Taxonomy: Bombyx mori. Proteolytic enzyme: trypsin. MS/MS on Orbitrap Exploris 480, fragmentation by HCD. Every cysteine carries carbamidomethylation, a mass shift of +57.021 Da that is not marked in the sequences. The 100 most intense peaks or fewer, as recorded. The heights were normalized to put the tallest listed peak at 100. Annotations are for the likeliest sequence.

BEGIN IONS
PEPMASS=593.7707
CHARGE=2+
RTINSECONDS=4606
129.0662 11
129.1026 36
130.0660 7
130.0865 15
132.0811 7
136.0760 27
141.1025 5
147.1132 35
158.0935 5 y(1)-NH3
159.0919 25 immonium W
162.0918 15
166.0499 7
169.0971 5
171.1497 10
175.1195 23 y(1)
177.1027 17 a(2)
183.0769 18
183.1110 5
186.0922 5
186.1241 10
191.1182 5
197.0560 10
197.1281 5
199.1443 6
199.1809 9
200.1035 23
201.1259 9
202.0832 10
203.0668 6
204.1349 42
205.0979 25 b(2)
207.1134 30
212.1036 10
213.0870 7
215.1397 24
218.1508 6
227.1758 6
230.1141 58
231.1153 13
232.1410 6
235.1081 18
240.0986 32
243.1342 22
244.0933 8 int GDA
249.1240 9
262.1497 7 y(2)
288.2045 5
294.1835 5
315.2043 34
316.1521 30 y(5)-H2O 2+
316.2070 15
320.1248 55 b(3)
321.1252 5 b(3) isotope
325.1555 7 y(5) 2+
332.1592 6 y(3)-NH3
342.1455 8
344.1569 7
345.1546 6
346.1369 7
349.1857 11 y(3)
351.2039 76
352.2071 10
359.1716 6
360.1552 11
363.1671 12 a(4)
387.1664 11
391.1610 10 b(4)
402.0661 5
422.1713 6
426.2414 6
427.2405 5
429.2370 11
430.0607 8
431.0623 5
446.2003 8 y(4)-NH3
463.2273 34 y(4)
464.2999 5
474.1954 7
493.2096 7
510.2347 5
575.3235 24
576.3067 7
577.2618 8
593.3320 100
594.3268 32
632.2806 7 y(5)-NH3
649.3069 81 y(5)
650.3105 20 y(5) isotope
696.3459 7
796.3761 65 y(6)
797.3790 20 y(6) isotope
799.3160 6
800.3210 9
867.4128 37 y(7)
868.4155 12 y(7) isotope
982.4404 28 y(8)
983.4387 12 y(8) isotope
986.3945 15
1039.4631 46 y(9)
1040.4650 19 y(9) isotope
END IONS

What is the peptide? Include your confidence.
* FGDAFWNSSR (near certain)

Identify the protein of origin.
Phospholipid/glycerol acyltransferase domain-containing protein (A0A8R2C5P9), residues 465 to 474 (other genes whose proteins hold it: 3).